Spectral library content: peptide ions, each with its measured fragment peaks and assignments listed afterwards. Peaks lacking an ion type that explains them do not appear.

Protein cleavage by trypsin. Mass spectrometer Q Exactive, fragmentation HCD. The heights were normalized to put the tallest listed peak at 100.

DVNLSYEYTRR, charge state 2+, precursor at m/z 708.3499
112.087 | 19 imm(R-NH3)
136.076 | 11 imm(Y)
157.108 | 3 y1-H2O
175.119 | 73 y1
187.108 | 100 a2
200.139 | 21 int(NL-CO)
214.118 | 10 int(VN)
215.103 | 61 b2
228.134 | 15 int(NL)
297.155 | 4 int(NLS-H2O)
311.135 | 4 b3-H2O
315.166 | 4 int(NLS)
329.145 | 76 b3
331.219 | 3 y2
414.235 | 5 a4
415.240 | 5 y3-NH3
442.230 | 11 b4
444.222 | 6 y6++
487.738 | 8 y7++
511.250 | 5 b5-H2O
529.261 | 5 b5
544.280 | 14 y8++
578.305 | 10 y4-NH3
592.789 | 6 y9-NH3++
595.331 | 13 y4
601.302 | 25 y9++
641.830 | 3 y10-H2O++
642.326 | 4 y10-NH3++
650.835 | 88 y10++
699.343 | 16 precursor-H2O++
699.840 | 29 precursor-NH3++
724.374 | 5 y5
870.410 | 21 y6-NH3
887.435 | 7 y6
957.442 | 44 y7-NH3
974.468 | 17 y7
1070.527 | 12 y8-NH3
1087.555 | 4 y8
1184.571 | 12 y9-NH3
1201.594 | 4 y9
1241.580 | 8 b10
1242.584 | 9 b10 13C
Probability: 0.99

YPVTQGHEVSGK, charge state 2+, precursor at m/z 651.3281
102.055 | 4 imm(E)
110.072 | 13 imm(H)
129.102 | 51 y1-H2O
130.086 | 17 y1-NH3
136.076 | 97 imm(Y)
147.113 | 31 y1
169.133 | 66 int(PV-CO)
183.113 | 4 int(VT-H2O)
186.124 | 11 y2-H2O
195.088 | 5 int(GH)
197.128 | 36 int(PV)
201.123 | 17 int(VT)
204.134 | 37 y2
229.118 | 4 int(EV)
230.113 | 5 int(TQ)
233.128 | 70 a2
261.123 | 86 b2
280.166 | 6 int(PVT-H2O)
291.166 | 59 y3
298.176 | 16 int(PVT)
324.130 | 7 int(GHE)
342.180 | 6 b3-H2O
360.192 | 21 b3
390.234 | 21 y4
423.198 | 6 int(GHEV)
424.193 | 5 int(TQGH)
426.234 | 6 int(PVTQ)
443.229 | 6 b4-H2O
452.189 | 4 int(QGHE)
456.715 | 6 b8++
461.239 | 8 b4
471.736 | 22 y9++
519.278 | 11 y5
521.270 | 11 y10++
560.792 | 18 y11-H2O++
569.796 | 100 y11++
620.315 | 6 int(PVTQGH)
642.323 | 9 precursor-H2O++
642.824 | 11 precursor-H2O++ 13C
656.334 | 13 y6
713.358 | 41 y7
783.376 | 5 b7
823.406 | 5 y8-H2O
824.391 | 14 y8-NH3
841.415 | 16 y8
912.420 | 11 b8
924.453 | 9 y9-H2O
942.463 | 92 y9
1011.491 | 9 b9
1023.523 | 6 y10-H2O
1041.532 | 48 y10
1138.589 | 12 y11
Probability: 0.99

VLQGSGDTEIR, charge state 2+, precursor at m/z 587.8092
84.045 | 29 imm(E-H2O)
86.097 | 86 imm(L/I)
101.071 | 71 imm(Q)
145.061 | 4 int(GS)
158.092 | 4 y1-NH3
175.119 | 27 y1
185.165 | 100 a2
186.087 | 10 int(QG)
213.160 | 40 b2
242.150 | 15 int(LQ)
271.177 | 3 y2-NH3
288.203 | 33 y2
341.218 | 7 b3
417.245 | 7 y3
472.726 | 50 y9-H2O++
481.731 | 4 y9++
518.293 | 37 y4
615.311 | 3 y5-H2O
633.320 | 10 y5
690.341 | 20 y6
777.373 | 22 y7
816.385 | 4 y8-H2O
834.395 | 98 y8
944.443 | 7 y9-H2O
945.429 | 29 y9-NH3
962.454 | 45 y9
1075.539 | 4 y10
Probability: 0.99